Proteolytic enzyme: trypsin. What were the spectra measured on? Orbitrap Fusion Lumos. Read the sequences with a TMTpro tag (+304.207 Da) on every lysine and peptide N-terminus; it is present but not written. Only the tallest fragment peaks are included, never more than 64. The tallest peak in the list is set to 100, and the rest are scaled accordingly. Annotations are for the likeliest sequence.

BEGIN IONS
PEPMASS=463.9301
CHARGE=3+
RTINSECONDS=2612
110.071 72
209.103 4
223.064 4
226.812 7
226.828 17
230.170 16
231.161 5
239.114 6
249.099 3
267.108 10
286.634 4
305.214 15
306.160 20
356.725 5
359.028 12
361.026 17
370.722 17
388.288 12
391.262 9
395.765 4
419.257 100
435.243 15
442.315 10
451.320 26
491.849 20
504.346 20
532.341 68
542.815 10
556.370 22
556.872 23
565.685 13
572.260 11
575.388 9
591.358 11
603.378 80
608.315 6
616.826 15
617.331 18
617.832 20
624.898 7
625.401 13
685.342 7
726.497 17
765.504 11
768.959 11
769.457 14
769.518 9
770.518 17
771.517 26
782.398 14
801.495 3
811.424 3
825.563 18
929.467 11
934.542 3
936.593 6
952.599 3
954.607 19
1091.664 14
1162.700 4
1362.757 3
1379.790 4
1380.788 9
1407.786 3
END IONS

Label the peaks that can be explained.
- y2, 306.160
- y4, 572.260
- y4²⁺, 286.634
- y5, 685.342
- y6, 782.398
- y7, 929.467
- b1²⁺, 231.161
- b6²⁺, 542.815
- b2-NH3, 591.358
- b4-NH3, 801.495
- imm H, 110.071
- cleaved tag, 305.214

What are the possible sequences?
RFPLHEMR
Probability: 0.99

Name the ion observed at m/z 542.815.
That peak, m/z 542.815, is b6²⁺: the first 6 residues (RFPLHE), charge 2+.

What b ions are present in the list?
b1 and b6.

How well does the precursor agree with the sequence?
The mass error is +0.9 ppm, as the calculated m/z is 463.9297.

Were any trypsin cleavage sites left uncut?
Count: 1. Location: after R1.